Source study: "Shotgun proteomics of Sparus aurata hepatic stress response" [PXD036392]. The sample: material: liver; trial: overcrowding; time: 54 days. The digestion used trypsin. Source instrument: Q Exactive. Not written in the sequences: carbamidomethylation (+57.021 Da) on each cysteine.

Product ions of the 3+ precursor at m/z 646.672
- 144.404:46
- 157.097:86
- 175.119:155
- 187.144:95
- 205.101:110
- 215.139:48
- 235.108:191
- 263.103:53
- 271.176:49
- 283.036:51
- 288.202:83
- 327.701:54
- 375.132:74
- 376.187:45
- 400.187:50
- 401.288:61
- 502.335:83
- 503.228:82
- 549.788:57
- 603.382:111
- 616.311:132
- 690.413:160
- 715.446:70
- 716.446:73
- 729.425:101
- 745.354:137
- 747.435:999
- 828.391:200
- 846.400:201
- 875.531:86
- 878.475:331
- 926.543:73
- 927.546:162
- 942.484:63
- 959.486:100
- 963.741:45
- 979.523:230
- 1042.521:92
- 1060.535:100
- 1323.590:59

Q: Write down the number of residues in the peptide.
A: It contains 18 residues.

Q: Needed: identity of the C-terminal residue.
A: R (arginine).

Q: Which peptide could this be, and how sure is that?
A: KGGEMIETLTMGSTTLIR (99%)

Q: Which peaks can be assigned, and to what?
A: 175.12 is y1, 187.14 is int TL-CO, 215.14 is int TL, 271.18 is y2-NH3, 288.20 is y2, 375.13 is int GGEM, 401.29 is y3, 502.34 is y4, 503.23 is b5, 603.38 is y5, 616.31 is b6, 690.41 is y6, 729.43 is y7-H2O, 745.35 is b7, 747.44 is y7, 828.39 is b8-H2O, 846.40 is b8, 878.48 is y8, 959.49 is b9, 979.52 is y9, 1042.52 is b10-H2O, 1060.54 is b10

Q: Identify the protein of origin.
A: Fatty acid-binding protein, liver-type (Q4QY75), residues 104 to 121.

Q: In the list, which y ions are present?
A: y1, y2, y3, y4, y5, y6, y7, y8 and y9.

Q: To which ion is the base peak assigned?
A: m/z 747.435, ion y7, the last 7 residues (GSTTLIR), charge 1+.

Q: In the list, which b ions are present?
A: b5, b6, b7, b8, b9 and b10.